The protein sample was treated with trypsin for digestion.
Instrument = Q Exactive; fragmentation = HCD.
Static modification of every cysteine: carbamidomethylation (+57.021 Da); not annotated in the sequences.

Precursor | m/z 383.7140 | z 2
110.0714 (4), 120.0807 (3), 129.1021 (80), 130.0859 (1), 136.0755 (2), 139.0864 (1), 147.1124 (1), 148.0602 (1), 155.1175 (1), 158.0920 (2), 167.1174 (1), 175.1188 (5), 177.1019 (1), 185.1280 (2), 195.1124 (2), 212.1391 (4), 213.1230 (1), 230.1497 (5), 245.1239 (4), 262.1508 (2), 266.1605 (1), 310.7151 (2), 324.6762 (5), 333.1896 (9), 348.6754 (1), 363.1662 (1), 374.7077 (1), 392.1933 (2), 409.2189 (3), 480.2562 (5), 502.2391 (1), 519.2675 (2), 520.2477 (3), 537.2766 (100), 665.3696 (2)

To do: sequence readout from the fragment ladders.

Precursor m/z = 383.7140, charge = 2+, neutral mass = 765.413 Da.

y series | from C-terminus | start H2O + H+ (19.018):
y1 175.1188: +156.1010 = R
y2 262.1508: +87.0320 = S
y3 409.2189: +147.0681 = F
y4 480.2562: +71.0373 = A
y5 537.2766: +57.0204 = G
y6 665.3696: +128.0930 = K
Intact peptide (MH+) less the final y ion: 101.05 = T

The peptide matched here is TKGAFSR; its mass is calculated as 765.413 Da.

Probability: 0.99
Fragment assignments:
m/z 537.2766: y(5)
m/z 333.1896: y(6)^2
m/z 230.1497: b(2)
m/z 480.2562: y(4)
m/z 324.6762: y(6)-NH3^2
m/z 175.1188: y(1)
m/z 212.1391: b(2)-H2O
m/z 245.1239: y(2)-NH3
m/z 409.2189: y(3)
m/z 520.2477: y(5)-NH3
m/z 120.0807: Imm-F
m/z 665.3696: y(6)
m/z 392.1933: y(3)-NH3
m/z 519.2675: y(5)-H2O
m/z 262.1508: y(2)
m/z 158.0920: y(1)-NH3
m/z 374.7077: precursor-H2O^2
m/z 363.1662: int. GAFS
m/z 213.1230: b(2)-NH3